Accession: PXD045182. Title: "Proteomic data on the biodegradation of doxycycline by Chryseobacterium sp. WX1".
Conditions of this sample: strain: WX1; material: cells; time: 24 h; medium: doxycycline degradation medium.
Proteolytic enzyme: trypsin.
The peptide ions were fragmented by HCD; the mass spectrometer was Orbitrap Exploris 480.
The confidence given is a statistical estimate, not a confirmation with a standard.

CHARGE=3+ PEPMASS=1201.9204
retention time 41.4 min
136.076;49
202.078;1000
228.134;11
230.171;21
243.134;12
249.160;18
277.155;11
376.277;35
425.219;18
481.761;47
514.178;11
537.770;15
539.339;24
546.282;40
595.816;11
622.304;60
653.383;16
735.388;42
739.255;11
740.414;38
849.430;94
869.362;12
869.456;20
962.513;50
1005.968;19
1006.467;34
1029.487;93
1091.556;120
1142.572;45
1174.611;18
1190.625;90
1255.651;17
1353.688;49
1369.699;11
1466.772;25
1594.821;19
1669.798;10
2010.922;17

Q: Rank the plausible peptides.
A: [+229.1629]-NYDINLEVYIQPENGDQNLIC[+57.0215]ESNYK[+229.1629]
Confidence in the match: 90%

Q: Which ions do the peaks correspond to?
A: Y immonium = 136.076, IN internal = 228.134, whole tag = 230.171, LE internal = 243.134, YI-CO internal = 249.160, YI internal = 277.155, y1 = 376.277, y2 = 539.339, b3 = 622.304, y3 = 653.383, b4 = 735.388, y4 = 740.414, b5 = 849.430, y5 = 869.456, b6 = 962.513, y6 = 1029.487, b7 = 1091.556, y7 = 1142.572, b8 = 1190.625, y8 = 1255.651, b9 = 1353.688, y9 = 1369.699, b10 = 1466.772, b11 = 1594.821, y12 = 1669.798